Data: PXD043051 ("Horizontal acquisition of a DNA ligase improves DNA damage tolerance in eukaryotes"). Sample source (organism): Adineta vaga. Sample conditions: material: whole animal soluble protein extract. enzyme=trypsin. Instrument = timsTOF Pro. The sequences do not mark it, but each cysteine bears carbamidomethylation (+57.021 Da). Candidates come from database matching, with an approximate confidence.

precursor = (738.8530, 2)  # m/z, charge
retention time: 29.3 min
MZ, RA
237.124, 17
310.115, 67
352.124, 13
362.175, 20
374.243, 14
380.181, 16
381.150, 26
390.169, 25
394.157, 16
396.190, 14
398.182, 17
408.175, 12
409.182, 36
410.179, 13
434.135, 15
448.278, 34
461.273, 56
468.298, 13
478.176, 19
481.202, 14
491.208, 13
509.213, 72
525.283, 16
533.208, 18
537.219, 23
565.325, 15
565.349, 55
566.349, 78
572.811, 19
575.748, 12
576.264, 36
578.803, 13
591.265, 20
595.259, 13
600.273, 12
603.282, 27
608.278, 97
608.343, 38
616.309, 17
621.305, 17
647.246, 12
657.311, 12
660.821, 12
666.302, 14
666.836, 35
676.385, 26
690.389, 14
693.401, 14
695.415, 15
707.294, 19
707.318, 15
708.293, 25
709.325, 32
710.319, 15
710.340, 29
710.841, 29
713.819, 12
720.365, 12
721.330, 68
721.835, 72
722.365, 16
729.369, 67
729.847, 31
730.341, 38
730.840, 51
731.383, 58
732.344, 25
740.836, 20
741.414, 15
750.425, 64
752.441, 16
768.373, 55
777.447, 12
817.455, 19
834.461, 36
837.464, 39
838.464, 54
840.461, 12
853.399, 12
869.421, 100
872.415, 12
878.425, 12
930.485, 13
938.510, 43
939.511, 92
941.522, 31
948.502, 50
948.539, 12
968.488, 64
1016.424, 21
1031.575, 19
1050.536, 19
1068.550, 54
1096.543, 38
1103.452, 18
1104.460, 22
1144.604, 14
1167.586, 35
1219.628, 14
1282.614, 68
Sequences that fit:
- GHN[+0.9840]AQVTCFSLNK | 0.99
PTMs: deamidation on N3; Theoretical neutral mass: 1475.6827 Da; Precursor mass error: +5.9 ppm; Backbone bonds with an ion: 10 of 12; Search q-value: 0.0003; Precursor neutral mass: 1475.691 Da
Peak annotations:
b(3)	310.115
y(3)	374.243
b(4)	381.150
y(4)	461.273
b(5)-H2O	491.208
b(5)	509.213
b(11)-NH3++	600.273
b(6)	608.278
y(5)	608.343
b(7)	709.325
y(12)++	710.340
y(12)++ isotope	710.841
parent-H2O++	729.847
parent-NH3++	730.341
parent-NH3++ isotope	730.840
y(6)	768.373
y(7)	869.421
y(8)	968.488
b(9)	1016.424
y(9)	1096.543
b(10)	1103.452
b(10) isotope	1104.460
y(10)	1167.586
y(11)	1282.614